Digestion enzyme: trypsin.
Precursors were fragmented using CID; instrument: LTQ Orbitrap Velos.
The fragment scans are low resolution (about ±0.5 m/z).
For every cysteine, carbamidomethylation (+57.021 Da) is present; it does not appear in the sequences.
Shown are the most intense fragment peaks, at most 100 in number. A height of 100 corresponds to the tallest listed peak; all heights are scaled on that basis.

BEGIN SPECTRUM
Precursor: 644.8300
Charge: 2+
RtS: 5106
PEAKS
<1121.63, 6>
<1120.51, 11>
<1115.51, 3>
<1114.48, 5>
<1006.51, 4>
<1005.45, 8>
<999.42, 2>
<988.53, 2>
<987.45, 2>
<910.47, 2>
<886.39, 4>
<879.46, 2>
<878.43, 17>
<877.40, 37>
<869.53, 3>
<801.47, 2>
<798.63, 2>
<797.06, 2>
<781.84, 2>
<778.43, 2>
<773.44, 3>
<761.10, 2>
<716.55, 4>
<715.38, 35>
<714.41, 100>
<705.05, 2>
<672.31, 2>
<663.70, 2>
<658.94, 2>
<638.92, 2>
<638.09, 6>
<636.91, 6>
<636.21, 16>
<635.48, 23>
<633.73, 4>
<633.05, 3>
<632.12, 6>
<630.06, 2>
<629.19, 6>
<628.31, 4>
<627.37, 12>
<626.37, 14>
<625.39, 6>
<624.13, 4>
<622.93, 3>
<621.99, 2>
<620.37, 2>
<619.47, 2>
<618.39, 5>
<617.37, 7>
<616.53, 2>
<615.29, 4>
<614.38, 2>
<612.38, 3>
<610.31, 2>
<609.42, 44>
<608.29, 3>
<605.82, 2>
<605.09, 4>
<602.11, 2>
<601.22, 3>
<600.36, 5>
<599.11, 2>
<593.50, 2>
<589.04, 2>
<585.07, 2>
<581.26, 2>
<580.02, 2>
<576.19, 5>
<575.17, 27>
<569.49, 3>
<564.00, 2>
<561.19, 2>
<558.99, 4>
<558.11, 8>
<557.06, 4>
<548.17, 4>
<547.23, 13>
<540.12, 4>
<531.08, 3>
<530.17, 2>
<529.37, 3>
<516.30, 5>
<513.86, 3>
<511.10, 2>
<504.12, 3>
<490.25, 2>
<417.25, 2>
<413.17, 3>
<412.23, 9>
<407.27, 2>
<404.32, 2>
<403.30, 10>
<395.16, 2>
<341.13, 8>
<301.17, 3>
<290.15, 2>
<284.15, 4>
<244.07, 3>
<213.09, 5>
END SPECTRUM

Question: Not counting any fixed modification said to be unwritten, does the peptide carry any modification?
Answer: No, there is none to report.

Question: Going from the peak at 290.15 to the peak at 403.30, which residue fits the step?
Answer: The distance between the peaks is 113.15, which fits the residue mass of leucine or isoleucine (L/I), 113.08.

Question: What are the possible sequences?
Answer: {"APDQYPTILDR": "99%"}

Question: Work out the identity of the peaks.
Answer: 284.15 b3; 290.15 y2; 403.30 y3; 404.32 y3 13C; 412.23 b4; 413.17 b4 13C; 516.30 y4; 547.23 a5; 558.11 b5-NH3; 575.17 b5; 576.19 b5 13C; 609.42 y10^2+; 617.37 y5; 635.48 precursor-H2O^2+; 714.41 y6; 715.38 y6 13C; 773.44 b7; 877.40 y7; 878.43 y7 13C; 886.39 b8; 988.53 y8-NH3; 1005.45 y8; 1006.51 y8 13C; 1114.48 b10; 1115.51 b10 13C; 1120.51 y9; 1121.63 y9 13C

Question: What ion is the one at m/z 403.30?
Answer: The peak at m/z 403.30 is y3: the last 3 residues (LDR), charge 1+.

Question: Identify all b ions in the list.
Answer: b3, b4, b5, b7, b8 and b10.